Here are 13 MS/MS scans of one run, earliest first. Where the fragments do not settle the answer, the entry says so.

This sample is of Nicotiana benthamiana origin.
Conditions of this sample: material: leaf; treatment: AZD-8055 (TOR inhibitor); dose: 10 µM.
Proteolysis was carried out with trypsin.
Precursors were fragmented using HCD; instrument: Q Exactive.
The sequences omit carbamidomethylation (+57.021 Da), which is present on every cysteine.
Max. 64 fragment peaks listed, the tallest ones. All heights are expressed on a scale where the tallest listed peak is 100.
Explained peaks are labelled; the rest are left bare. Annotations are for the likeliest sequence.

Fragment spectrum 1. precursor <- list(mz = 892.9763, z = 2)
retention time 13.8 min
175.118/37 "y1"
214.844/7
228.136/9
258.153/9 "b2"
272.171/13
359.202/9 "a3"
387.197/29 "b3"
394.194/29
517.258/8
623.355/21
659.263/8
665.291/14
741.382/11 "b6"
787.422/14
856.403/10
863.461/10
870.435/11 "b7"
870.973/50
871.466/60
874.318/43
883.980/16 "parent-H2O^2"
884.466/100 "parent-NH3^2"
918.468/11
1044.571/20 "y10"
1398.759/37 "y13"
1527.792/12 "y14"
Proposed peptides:
  TREPKEETVTLGPATR: fairly confident, 90%
Explained intensity: 49%

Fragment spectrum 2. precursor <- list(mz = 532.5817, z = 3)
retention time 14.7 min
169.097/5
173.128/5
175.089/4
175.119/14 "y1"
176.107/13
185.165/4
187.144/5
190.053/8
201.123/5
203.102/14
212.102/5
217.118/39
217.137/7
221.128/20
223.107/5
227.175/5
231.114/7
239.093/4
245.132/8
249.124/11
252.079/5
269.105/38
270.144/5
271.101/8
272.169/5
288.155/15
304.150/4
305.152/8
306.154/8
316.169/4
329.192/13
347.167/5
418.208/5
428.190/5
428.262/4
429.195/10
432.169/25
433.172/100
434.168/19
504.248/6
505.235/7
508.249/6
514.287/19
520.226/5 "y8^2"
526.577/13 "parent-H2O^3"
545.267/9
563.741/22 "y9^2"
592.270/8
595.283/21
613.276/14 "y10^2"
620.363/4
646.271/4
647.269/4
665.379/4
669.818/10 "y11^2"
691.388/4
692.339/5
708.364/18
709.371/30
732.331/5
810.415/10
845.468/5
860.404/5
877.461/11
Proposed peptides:
  QEIVSYEDDDRAR: fairly confident, 90%
Explained intensity: 11%

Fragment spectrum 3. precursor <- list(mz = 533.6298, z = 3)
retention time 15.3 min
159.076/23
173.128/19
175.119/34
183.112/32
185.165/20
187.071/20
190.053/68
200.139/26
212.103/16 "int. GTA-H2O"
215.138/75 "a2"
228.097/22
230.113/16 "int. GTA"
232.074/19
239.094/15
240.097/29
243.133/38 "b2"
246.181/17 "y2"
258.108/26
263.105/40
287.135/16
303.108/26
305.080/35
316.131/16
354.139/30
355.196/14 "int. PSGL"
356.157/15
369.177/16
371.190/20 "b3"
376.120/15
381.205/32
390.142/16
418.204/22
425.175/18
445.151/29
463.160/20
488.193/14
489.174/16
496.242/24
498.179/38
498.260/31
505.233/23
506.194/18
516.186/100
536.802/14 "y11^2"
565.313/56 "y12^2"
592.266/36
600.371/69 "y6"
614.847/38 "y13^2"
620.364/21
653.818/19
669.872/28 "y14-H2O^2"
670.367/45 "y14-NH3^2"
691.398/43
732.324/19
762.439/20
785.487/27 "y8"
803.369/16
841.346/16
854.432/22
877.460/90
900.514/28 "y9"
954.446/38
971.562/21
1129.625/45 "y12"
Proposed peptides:
  IEQVGTADGKPSGLVK: confident, 99%
Explained intensity: 29%

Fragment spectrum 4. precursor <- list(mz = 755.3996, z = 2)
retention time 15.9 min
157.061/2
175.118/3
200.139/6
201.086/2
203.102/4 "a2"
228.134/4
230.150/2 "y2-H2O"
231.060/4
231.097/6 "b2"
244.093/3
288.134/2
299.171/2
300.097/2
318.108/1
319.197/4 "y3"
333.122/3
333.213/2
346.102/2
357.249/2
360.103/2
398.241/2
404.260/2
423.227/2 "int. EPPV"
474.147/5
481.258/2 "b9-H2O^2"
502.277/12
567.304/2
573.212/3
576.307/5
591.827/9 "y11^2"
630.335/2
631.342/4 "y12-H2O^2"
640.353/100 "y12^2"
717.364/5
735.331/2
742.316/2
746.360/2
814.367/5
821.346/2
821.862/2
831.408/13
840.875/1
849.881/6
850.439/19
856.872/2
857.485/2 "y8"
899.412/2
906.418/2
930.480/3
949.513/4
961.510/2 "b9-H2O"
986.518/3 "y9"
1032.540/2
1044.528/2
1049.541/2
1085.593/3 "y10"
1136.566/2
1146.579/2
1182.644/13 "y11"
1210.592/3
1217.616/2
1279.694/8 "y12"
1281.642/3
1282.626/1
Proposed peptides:
  TEPPVEGRLPDATK: fairly confident, 90%
Explained intensity: 50%

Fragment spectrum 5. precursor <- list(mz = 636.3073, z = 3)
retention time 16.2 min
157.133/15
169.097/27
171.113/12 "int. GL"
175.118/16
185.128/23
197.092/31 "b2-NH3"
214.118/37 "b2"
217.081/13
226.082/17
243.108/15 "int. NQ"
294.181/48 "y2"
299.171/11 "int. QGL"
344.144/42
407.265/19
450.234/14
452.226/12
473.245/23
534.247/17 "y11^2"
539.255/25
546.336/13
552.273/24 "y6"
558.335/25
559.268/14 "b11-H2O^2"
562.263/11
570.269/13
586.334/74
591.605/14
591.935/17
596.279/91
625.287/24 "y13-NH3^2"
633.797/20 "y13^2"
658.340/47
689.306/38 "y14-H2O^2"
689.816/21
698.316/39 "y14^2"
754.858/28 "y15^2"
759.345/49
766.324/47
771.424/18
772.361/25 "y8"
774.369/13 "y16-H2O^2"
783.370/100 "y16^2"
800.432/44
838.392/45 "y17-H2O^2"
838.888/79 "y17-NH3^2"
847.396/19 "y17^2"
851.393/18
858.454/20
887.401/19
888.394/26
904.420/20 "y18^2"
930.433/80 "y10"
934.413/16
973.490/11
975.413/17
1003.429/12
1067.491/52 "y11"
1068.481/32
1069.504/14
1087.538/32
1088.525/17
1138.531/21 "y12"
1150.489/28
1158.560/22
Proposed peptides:
  VNQGLEQAHGTGYGGSGFK: confident, 99%
Explained intensity: 44%

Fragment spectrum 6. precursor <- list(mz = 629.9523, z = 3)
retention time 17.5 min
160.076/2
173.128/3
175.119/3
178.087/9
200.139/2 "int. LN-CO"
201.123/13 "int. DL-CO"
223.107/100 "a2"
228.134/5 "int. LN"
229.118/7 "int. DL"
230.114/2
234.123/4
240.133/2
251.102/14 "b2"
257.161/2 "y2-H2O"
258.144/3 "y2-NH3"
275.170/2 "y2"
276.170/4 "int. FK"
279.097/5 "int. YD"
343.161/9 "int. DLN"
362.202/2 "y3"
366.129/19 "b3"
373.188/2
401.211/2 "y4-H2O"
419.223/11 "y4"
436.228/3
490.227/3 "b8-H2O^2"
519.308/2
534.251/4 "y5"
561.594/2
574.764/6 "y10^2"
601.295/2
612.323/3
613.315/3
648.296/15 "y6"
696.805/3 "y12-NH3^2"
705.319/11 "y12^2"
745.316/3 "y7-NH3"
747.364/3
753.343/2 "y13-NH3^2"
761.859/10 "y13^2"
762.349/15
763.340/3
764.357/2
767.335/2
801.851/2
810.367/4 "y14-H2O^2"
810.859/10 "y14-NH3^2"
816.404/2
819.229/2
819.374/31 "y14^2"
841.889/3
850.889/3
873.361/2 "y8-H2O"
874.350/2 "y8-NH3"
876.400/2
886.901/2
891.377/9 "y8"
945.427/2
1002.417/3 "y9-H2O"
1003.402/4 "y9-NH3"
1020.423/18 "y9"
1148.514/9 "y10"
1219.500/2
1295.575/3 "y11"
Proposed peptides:
  SYDLNFKEENNDGSQK: confident, 99%
Explained intensity: 81%

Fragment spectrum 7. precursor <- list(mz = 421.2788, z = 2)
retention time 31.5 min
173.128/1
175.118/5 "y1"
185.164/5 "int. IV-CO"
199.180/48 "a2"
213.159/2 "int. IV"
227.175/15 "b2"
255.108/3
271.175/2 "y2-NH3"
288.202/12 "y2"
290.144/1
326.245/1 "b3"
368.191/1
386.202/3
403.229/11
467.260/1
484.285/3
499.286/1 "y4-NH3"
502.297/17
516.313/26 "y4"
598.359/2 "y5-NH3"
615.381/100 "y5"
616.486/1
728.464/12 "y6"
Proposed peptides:
  LIVEVLR: doubtful, 25%
  ILVEVIR: doubtful, 25%
  LLVEVLR: doubtful, 25%

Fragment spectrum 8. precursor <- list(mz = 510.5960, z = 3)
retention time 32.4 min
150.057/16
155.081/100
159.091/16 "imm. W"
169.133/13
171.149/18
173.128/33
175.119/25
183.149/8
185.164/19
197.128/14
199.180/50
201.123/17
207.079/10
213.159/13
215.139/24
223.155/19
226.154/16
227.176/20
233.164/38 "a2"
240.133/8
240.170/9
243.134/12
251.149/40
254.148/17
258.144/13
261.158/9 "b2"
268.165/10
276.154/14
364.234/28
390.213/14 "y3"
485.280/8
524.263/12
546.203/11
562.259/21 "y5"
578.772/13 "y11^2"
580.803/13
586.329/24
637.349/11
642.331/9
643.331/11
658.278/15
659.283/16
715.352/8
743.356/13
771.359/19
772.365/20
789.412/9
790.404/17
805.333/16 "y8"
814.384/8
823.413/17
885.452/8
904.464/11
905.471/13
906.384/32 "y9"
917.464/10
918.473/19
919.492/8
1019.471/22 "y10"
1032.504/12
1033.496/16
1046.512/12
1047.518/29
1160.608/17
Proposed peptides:
  FLLHITGGEGDGWK: fairly confident, 95%
Explained intensity: 16%

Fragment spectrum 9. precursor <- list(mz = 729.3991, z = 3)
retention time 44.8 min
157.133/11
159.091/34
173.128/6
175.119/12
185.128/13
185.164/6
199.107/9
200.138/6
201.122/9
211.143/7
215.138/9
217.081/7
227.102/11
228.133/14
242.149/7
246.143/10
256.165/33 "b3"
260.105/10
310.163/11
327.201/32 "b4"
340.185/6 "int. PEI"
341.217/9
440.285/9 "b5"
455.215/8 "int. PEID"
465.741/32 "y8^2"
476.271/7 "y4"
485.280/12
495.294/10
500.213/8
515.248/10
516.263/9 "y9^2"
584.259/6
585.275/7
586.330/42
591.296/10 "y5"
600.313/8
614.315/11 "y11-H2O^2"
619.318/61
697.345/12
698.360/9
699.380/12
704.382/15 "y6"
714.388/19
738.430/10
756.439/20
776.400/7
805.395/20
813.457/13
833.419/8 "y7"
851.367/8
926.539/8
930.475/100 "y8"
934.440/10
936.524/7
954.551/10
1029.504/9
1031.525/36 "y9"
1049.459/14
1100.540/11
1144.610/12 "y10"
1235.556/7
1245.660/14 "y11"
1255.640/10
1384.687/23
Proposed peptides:
  AAIAISVSEVTLTPEIDELSK: confident, 99%
Explained intensity: 36%

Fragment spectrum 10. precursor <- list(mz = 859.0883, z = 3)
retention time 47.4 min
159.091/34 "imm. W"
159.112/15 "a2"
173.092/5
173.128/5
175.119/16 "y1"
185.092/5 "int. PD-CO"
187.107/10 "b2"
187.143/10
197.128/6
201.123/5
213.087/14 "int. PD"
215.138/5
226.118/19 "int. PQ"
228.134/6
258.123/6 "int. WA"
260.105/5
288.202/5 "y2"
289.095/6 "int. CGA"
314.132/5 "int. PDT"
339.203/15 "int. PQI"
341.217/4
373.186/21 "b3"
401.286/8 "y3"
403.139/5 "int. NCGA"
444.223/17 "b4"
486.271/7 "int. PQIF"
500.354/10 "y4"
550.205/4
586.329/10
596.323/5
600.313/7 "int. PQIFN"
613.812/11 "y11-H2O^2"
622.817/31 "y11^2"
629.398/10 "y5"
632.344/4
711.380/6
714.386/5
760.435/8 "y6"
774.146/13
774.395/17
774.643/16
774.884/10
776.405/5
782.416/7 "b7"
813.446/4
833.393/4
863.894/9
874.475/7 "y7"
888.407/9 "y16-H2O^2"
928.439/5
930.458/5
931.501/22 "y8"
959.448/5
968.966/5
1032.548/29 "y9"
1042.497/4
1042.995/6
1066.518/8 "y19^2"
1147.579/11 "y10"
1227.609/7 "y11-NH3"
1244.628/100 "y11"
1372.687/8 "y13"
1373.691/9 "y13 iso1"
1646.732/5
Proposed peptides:
  SVWAPQIFNCGAPDTGNMEVLLR: confident, 99%
Explained intensity: 72%

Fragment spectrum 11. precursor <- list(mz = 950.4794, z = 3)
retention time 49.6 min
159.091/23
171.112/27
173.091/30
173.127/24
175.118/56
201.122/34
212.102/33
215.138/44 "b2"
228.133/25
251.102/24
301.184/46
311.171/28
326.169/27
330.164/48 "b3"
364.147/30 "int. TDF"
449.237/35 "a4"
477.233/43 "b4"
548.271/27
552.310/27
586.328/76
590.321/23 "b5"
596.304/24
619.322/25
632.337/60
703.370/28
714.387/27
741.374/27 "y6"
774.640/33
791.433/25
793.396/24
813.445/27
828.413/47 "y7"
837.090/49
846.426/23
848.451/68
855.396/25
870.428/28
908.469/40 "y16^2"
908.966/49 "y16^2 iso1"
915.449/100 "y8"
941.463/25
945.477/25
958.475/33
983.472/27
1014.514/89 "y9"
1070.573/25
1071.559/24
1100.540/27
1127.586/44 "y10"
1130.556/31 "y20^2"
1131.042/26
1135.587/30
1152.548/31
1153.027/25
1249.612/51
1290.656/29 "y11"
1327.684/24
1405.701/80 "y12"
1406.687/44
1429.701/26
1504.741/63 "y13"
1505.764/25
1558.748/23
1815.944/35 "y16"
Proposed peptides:
  ITDFLGEEEPTLVDYIVSSTQEHVK: confident, 99%
Explained intensity: 37%

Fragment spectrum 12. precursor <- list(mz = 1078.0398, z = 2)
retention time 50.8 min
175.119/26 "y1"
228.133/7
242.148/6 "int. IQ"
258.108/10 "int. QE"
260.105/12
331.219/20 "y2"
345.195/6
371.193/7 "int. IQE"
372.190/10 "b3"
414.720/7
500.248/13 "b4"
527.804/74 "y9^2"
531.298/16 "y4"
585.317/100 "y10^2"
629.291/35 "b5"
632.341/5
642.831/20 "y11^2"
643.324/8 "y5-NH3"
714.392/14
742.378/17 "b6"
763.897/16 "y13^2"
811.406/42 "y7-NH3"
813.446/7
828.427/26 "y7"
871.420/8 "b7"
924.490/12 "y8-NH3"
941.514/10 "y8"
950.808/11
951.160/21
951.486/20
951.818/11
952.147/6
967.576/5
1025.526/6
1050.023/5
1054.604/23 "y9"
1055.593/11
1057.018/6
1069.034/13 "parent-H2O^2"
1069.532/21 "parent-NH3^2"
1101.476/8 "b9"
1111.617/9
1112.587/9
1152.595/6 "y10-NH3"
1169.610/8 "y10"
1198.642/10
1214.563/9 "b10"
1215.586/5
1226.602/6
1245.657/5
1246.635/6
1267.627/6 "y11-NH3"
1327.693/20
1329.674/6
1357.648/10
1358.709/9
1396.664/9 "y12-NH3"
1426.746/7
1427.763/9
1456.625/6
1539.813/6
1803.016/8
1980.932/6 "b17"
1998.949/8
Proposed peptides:
  [Gln->pyro-Glu]-QFIQELEDDILPAEAERR: confident, 99%
Explained intensity: 66%

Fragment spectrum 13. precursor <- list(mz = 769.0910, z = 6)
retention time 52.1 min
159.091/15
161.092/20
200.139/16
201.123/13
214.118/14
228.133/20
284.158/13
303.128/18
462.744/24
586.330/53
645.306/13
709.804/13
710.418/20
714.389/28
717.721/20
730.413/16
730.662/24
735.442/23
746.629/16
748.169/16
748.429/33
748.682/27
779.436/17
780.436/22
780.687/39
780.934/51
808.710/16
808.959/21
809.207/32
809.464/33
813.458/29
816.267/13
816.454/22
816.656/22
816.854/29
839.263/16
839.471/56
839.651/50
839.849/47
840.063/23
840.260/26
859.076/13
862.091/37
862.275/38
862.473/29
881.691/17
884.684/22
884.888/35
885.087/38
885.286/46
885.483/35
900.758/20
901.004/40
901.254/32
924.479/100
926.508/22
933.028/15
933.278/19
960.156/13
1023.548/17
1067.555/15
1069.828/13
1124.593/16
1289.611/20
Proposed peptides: no confident match